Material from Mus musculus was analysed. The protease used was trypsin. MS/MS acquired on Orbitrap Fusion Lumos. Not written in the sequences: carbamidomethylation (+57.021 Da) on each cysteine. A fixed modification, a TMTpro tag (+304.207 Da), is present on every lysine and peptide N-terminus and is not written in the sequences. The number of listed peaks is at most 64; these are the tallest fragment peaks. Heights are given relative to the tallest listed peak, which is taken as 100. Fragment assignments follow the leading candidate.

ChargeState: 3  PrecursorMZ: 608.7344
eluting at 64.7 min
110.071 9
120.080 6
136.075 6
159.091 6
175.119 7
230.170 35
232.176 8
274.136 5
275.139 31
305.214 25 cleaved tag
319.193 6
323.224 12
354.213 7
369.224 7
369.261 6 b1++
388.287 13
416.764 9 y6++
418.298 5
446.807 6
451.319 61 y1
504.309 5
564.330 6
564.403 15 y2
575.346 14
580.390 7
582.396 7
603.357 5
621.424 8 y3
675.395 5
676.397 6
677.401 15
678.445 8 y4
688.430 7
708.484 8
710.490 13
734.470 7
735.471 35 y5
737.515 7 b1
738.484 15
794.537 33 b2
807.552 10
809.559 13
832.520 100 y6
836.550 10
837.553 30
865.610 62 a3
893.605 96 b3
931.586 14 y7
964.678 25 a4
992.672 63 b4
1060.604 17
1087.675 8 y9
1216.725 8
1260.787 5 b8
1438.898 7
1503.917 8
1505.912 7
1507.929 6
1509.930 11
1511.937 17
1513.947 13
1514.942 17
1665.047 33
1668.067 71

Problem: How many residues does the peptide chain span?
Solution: Length: 10 residues.

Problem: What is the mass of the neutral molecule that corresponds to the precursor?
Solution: Mass (neutral) 1823.181 Da, computed as (m/z − 1.00728) × 3.

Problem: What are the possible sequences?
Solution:
  KGVVPGGGLK [near certain, 99%]

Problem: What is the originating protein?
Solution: Eukaryotic translation initiation factor 3 subunit J-A (Eif3j1, Q3UGC7), residues 227 to 236; number of other genes with the same peptide: 2.

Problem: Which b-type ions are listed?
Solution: b1, b2, b3, b4 and b8.